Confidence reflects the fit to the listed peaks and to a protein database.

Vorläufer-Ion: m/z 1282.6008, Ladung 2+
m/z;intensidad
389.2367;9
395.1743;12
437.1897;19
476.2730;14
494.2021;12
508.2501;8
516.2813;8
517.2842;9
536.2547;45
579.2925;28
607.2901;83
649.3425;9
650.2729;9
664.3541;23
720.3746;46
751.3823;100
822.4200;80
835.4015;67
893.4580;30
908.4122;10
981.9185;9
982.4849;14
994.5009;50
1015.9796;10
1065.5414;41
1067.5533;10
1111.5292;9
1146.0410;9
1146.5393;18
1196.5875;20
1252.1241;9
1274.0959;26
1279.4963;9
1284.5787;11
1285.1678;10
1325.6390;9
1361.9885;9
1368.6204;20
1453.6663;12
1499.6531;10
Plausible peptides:
  LC(+57.02)YVALDFEQEMATAASTSSLEK, probability 0.99
Calculated mass: 2563.1822 Da
Precursor mass error: +1.9 ppm
Share of listed intensity explained: 83%
Observed mass: 2563.187 Da
Order taken from the database: L1-C2, T18-S19, L21-K23
Peak assignments: 389.24 [y3]; 437.19 [b3]; 476.27 [y4]; 536.25 [b4]; 579.29 [a5]; 607.29 [b5]; 664.35 [y6]; 720.37 [b6]; 751.38 [y7]; 822.42 [y8]; 835.40 [b7]; 893.46 [y9]; 982.48 [b8]; 994.50 [y10]; 1065.54 [y11]; 1111.53 [b9]; 1146.04 [y21²⁺]; 1146.54 [y21²⁺ 13C]; 1196.59 [y12]; 1274.10 [precursor-NH3²⁺]; 1325.64 [y13]; 1368.62 [b11]; 1453.67 [y14]; 1499.65 [b12]

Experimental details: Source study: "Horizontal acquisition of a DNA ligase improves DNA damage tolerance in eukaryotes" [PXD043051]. Source species: Adineta vaga. Conditions of this sample: material: whole animal soluble protein extract. The proteins had been digested by trypsin. The spectra were recorded on timsTOF Pro.